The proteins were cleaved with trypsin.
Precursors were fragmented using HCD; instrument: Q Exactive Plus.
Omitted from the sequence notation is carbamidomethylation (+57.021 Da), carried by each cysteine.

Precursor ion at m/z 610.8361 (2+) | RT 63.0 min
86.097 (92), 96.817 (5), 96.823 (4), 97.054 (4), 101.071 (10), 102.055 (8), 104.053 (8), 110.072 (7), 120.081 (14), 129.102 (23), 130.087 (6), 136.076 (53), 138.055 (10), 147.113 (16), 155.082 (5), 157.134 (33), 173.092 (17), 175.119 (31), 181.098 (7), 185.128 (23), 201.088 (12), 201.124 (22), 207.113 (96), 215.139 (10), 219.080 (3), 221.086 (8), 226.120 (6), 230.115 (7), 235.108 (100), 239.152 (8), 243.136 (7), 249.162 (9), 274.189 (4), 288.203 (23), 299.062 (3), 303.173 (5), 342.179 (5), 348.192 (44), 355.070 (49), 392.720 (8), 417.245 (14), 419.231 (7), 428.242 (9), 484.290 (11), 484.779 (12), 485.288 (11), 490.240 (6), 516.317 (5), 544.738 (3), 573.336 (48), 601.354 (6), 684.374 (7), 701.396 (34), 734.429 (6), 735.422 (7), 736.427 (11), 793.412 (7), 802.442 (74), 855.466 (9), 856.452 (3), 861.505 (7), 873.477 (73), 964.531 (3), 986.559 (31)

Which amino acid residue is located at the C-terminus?
The residue is arginine (R).

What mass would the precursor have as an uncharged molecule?
Applying (m/z − 1.00728) × 2 yields 1219.658 Da.

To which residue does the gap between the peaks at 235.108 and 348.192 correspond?
The gap amounts to 113.084; the matching residue is leucine or isoleucine (L/I) at residue mass 113.084.

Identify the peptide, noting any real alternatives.
AYLATQGVEIR (prob. 99%)

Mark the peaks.
235.108 (b2), 207.113 (a2), 86.097 (immonium L/I), 802.442 (y7), 873.477 (y8), 136.076 (immonium Y), 573.336 (y5), 348.192 (b3), 701.396 (y6), 157.134 (internal LA-CO), 986.559 (y9), 175.119 (y1), 185.128 (internal LA), 288.203 (y2), 173.092 (internal AT), 417.245 (y3), 484.779 (y9-H2O++), 215.139 (internal EI-CO), 101.071 (immonium Q), 428.242 (y8-H2O++), 855.466 (y8-H2O), 392.720 (y7-H2O++), 102.055 (immonium E), 230.115 (internal TQ), 243.136 (internal EI), 419.231 (b4), 684.374 (y6-NH3), 155.082 (internal AT-H2O), 516.317 (y4), 856.452 (y8-NH3)

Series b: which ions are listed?
b2, b3 and b4.

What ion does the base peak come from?
For m/z 235.108, the assignment is b2: the first 2 residues (AY), charge 1+.

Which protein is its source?
Imidazole glycerol phosphate synthase subunit HisF (hisF, P60665), residues 246 to 256.

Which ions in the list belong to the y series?
y1, y2, y3, y4, y5, y6, y7, y8 and y9.